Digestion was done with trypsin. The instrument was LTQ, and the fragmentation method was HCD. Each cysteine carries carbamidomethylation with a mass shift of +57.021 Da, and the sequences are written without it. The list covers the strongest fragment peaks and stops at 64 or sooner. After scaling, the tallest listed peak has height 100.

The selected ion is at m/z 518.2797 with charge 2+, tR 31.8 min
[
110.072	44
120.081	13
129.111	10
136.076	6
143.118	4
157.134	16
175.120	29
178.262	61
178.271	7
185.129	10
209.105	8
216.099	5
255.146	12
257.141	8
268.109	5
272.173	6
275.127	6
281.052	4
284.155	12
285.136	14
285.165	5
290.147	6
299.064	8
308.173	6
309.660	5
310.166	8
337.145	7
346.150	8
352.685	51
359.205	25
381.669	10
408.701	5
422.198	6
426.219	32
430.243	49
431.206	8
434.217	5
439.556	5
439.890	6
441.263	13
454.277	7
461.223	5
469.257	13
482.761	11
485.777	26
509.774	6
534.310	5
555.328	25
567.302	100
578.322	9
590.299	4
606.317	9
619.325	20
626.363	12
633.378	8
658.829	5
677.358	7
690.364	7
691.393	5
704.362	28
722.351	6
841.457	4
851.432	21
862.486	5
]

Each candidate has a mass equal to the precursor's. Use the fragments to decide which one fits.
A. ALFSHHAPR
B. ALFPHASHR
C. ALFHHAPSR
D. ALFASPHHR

C, that is, ALFHHAPSR.

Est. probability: 98%
Fragment ions:
immonium H: 110.07
immonium F: 120.08
a2: 157.13
y1: 175.12
b2: 185.13
int(HA): 209.11
int(FH-CO): 257.14
int(HH): 275.13
y5(2+): 284.16
int(FH): 285.14
y6(2+): 352.69
y3: 359.21
int(FHH): 422.20
y7(2+): 426.22
y4: 430.24
a4: 441.26
b4: 469.26
y8(2+): 482.76
y5: 567.30
a5: 578.32
b5: 606.32
b6: 677.36
y6: 704.36
y7: 851.43